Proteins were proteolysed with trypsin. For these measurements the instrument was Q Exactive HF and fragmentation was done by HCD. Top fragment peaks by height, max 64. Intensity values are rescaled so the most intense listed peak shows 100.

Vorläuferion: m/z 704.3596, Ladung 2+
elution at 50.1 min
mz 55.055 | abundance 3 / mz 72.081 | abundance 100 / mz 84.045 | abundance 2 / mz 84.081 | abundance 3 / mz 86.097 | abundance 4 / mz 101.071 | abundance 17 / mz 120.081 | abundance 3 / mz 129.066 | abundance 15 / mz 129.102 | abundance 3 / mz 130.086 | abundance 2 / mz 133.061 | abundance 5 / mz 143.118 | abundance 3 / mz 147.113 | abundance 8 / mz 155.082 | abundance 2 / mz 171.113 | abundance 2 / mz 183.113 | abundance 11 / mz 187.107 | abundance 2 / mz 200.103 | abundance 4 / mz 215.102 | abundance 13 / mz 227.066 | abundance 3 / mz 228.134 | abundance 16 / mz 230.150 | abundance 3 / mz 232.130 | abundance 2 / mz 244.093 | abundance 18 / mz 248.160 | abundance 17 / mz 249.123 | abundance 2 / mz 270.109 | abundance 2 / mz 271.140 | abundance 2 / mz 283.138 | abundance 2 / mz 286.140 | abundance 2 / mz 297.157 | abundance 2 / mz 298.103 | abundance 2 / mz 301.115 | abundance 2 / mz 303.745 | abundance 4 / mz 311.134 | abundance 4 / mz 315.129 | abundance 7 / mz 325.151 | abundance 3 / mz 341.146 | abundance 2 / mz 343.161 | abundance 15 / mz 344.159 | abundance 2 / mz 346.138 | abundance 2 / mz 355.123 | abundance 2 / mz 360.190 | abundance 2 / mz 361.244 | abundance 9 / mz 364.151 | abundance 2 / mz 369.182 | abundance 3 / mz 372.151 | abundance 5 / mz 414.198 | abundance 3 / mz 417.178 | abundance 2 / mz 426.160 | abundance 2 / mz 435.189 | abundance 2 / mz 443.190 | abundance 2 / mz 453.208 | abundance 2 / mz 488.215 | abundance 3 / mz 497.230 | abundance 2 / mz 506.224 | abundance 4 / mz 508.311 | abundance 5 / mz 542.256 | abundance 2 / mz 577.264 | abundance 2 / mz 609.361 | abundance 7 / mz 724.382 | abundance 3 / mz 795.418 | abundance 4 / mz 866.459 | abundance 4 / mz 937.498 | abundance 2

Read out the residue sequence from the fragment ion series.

The 2+ precursor ion, m/z 704.3596, has neutral mass 1406.705 Da.

y ions read from the C-terminal end; the starting point is water plus a proton (19.018):
y1 147.113: +128.095 = K
y2 248.160: +101.047 = T
y3 361.244: +113.084 = L/I
y4 508.311: +147.067 = F
y5 609.361: +101.050 = T
y6 724.382: +115.021 = D
y7 795.418: +71.036 = A
y8 866.459: +71.041 = A
y9 937.498: +71.039 = A
Interval from the last y ion to the full peptide (MH+): 470.21 = a gap that this step does not resolve

The b ions, taken from the N-terminus, build up from a proton (1.007):
b? 129.066: +128.059 = perhaps Q, or A + G (order unknown)
b? 228.134: +99.068 = V
b? 343.161: +115.027 = D
b? 542.256: +199.095 = perhaps A + Q (order unknown)

From b 343.161, y 937.498 and the neutral mass: 128.06 = Q

That gives <128.059>VDQAAADTFLTK; these steps do not settle the rest. L stands for leucine or isoleucine, which have the same mass.

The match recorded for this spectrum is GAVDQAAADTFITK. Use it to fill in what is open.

128.059: GA, 128.059 by calculation
Total: 1406.704 Da calculated, 1406.705 Da from the precursor.

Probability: 0.99
Peak labels: 72.081 [imm. V] | 84.045 [imm. Q-NH3] | 84.081 [imm. K-NH3] | 86.097 [imm. L/I] | 101.071 [a2] | 120.081 [imm. F] | 129.066 [b2] | 129.102 [y1-H2O] | 130.086 [y1-NH3] | 143.118 [internal-AV-CO] | 147.113 [y1] | 171.113 [internal-AV] | 187.107 [internal-VD-CO] | 200.103 [internal-QA] | 215.102 [internal-VD] | 228.134 [b3] | 230.150 [y2-H2O] | 244.093 [internal-DQ] | 248.160 [y2] | 249.123 [internal-TF] | 271.140 [internal-QAA] | 286.140 [internal-AVD] | 315.129 [internal-DQA] | 325.151 [b4-H2O] | 343.161 [b4] | 346.138 [internal-DTF-H2O] | 361.244 [y3] | 364.151 [internal-DTF] | 414.198 [internal-AVDQ] | 435.189 [internal-ADTF] | 453.208 [b5-H2O] | 508.311 [y4] | 542.256 [b6] | 609.361 [y5] | 724.382 [y6] | 795.418 [y7] | 866.459 [y8] | 937.498 [y9]